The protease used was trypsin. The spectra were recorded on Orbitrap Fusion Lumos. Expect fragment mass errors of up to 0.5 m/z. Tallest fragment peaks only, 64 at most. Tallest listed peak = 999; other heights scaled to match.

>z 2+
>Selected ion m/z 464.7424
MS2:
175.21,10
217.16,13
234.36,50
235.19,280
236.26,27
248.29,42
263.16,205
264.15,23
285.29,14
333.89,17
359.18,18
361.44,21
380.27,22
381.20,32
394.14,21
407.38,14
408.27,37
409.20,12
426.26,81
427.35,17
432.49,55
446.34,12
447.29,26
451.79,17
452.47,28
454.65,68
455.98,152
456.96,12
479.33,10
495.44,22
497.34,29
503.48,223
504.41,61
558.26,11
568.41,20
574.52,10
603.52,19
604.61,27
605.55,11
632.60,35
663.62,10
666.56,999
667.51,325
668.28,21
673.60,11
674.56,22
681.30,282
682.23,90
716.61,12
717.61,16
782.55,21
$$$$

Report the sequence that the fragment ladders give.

Precursor at m/z 464.7424 and 2+, hence neutral mass 927.470 Da.

Starting from water plus a proton (19.018), the y series reads from the C-terminus:
y2 248.29: +229.27 = possibly D + N, or K/Q + T
y3 361.44: +113.15 = L/I
y4 432.49: +71.05 = A
y5 503.48: +70.99 = A
y6 666.56: +163.08 = Y
From the final y ion to the whole peptide (MH+): 261.92 = possibly D + F, or D + M(+15.99), or M + M, or V + Y

Start at 1.007 (a proton) and follow the b series from the N-terminus:
b2 263.16: +262.15 = possibly D + F, or D + M(+15.99), or M + M, or V + Y
b3 426.26: +163.10 = Y
b4 497.34: +71.08 = A
b6 681.30: +183.96 = possibly A + L/I, or P + S
b7 782.55: +101.25 = T
The whole peptide (MH+ - H2O) lies 127.92 above the last b ion, matching K/Q

From these steps alone: [262.15]YAALT(K/Q). L = Leu or Ile.

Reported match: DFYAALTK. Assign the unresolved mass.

The gap of 262.15 is DF, calculated 262.095.
Calculated mass 927.470 Da; observed 927.470 Da.

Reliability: confident, 99%
Peak identities:
a2	235.19
y2	248.29
b2	263.16
y3	361.44
b3-H2O	408.27
b3-H2O isotope	409.20
b3	426.26
b3 isotope	427.35
y4	432.49
precursor-H2O++	455.98
b4	497.34
y5	503.48
y5 isotope	504.41
y6	666.56
y6 isotope	667.51
b6	681.30
b6 isotope	682.23
b7	782.55